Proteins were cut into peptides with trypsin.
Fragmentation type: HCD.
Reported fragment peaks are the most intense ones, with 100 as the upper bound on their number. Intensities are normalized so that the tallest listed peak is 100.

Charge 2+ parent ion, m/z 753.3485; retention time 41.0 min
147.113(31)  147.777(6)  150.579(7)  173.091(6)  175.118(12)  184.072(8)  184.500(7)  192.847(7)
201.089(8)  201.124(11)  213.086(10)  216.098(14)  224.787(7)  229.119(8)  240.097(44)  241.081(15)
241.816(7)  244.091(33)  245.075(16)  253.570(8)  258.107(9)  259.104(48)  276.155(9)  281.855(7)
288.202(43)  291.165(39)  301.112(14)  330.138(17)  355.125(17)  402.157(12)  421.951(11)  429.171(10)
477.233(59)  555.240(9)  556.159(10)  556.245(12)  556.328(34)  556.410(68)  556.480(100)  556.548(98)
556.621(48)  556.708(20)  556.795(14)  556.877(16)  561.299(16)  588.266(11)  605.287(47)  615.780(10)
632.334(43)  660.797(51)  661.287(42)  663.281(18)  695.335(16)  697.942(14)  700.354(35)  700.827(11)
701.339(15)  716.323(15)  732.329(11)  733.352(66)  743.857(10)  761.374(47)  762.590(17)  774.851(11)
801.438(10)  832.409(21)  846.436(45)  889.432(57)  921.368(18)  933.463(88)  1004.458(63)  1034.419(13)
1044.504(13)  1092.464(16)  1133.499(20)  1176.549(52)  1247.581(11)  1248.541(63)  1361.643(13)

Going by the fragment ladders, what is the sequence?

The precursor sits at m/z 753.3485 with charge 2+, so the neutral mass is 1504.682 Da.

Series: y; read from: C-terminus; start: water plus a proton (19.018):
y1 147.113: +128.095 = K
y3 291.165: +144.052 = a gap consistent with G + S
y? 477.233: +186.068 = a gap consistent with W, or A + D, or E + G
y? 605.287: +128.054 = Q
y? 733.352: +128.065 = Q
y? 846.436: +113.084 = L/I
y? 933.463: +87.027 = S
y? 1176.549: +243.086 = a gap consistent with D + Q, or E + N, or G + W
y? 1247.581: +71.032 = A
y? 1361.643: +114.062 = a mass that would fit N, or G + G
Difference between MH+ and the last y ion: 144.05 = a gap consistent with G + S

b ladder (N-terminus first), start = proton (1.007):
b? 259.104: +258.097 = a mass that would fit E + E
b? 330.138: +71.034 = A

That gives [144.05 Da][114.062 Da]A[243.086 Da]SLQQ[186.068 Da][144.052 Da]K; these steps do not settle the rest. L stands for leucine or isoleucine, which have the same mass.

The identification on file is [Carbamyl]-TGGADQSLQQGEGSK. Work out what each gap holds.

- [Carbamyl]-T: calculated 144.053, observed 144.05
- GG: calculated 114.043, observed 114.062
- DQ: calculated 243.086, observed 243.086
- GE: calculated 186.064, observed 186.068
- GS: calculated 144.053, observed 144.052
Whole peptide: calculated 1504.675 Da, measured 1504.682.

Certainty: high, 99%
What each peak is: y9 at 933.463, y7 at 733.352, y5 at 477.233, y11 at 1176.549, b3 at 259.104, y6 at 605.287, y8 at 846.436, y3 at 291.165, int. GAD at 244.091, y1 at 147.113, b4 at 330.138, y7-17 at 716.323, int. GGAD at 301.112, y10-17 at 1044.504, y14 at 1361.643, y12 at 1247.581, y6-17 at 588.266, y12-17^2+ at 615.780, b2-18 at 184.072